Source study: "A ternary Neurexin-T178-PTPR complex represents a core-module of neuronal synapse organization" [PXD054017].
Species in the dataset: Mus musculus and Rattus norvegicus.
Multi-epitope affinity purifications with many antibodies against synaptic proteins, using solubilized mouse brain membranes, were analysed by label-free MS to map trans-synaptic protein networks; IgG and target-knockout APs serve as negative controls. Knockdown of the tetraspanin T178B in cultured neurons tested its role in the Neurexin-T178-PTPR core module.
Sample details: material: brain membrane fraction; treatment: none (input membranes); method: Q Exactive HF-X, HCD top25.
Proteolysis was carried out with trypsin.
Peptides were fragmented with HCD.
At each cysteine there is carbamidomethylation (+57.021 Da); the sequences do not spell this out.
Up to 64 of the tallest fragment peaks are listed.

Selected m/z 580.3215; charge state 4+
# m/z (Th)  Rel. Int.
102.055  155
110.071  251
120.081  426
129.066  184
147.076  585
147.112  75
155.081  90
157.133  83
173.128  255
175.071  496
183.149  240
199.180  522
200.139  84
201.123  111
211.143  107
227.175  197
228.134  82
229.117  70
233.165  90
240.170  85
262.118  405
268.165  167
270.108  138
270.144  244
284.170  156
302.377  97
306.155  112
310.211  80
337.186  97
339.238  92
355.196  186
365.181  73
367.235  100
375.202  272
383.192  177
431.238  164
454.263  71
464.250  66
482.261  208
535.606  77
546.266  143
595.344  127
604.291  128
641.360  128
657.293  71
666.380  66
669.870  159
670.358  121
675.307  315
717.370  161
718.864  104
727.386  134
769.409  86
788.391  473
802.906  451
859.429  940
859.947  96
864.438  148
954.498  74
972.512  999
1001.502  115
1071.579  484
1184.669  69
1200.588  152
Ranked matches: {"ILFNLLPAHVAQHFLMSNPR": 0.99}
Elemental formula: C108H168N30O25S
Calculated monoisotopic mass: 2317.2518 Da
Mass error: +2.2 ppm
Backbone bonds with an ion: 8 of 19
Order not shown by the fragments: F3-L6, P7-A8, H9-V10, A11-Q12, M16-R20
Peak annotations: {"110.071": "immonium H", "120.081": "immonium F", "199.180": "a2", "227.175": "b2", "306.155": "int. PAH", "375.202": "int. LFN", "535.606": "y14 3+", "604.291": "y5", "717.370": "y6", "718.864": "y12 2+", "802.906": "y14 2+", "864.438": "y7", "1001.502": "y8", "1200.588": "y10"}
Apparently also in the isolation window: SSLDGPIVLAIEDFHK, 3+, precursor 580.98. Ions: y1 147.112, b2 175.071, y2 284.170, y3 431.238, y4 546.266, y5 675.307, b8 769.409, y6 788.391, y7 859.429, y8 972.512, y9 1071.579, y10 1184.669